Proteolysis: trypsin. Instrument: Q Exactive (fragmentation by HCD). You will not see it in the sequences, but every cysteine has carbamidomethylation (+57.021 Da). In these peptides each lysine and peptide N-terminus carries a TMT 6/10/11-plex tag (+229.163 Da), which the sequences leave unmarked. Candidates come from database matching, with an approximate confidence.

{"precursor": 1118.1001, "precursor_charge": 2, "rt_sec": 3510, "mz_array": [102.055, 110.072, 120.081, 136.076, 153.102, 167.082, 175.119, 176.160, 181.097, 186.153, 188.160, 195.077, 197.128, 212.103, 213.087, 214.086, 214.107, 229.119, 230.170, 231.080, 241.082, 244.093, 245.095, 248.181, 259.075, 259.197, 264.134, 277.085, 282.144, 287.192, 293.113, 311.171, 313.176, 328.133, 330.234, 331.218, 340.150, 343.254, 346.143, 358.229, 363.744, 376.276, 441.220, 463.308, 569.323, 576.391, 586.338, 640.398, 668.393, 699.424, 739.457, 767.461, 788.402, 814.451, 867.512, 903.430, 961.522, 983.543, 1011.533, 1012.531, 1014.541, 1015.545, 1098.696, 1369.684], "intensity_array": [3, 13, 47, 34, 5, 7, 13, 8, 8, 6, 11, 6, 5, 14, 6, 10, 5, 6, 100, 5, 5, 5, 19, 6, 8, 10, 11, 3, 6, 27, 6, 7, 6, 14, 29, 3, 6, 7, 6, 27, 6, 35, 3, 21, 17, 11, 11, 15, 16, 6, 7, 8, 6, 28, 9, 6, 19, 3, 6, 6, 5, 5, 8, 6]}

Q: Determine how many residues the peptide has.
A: Residue count: 16.

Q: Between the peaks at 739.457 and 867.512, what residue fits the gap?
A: Spacing 128.055 -> glutamine (Q), residue mass 128.059.

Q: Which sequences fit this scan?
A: GAPNVVEDEIDQYLSK (confidence 99%)

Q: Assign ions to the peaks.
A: 102.055 is Imm-E, 136.076 is Imm-Y, 230.170 is intact tag, 259.197 is a1, 287.192 is b1, 311.171 is internal PNV, 330.234 is a2, 358.229 is b2, 376.276 is y1, 463.308 is y2, 569.323 is b4, 576.391 is y3, 640.398 is a5, 668.393 is b5, 739.457 is y4, 767.461 is b6, 867.512 is y5, 1011.533 is b8, 1012.531 is b8 M+1

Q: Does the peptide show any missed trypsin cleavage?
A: Missed sites: 0.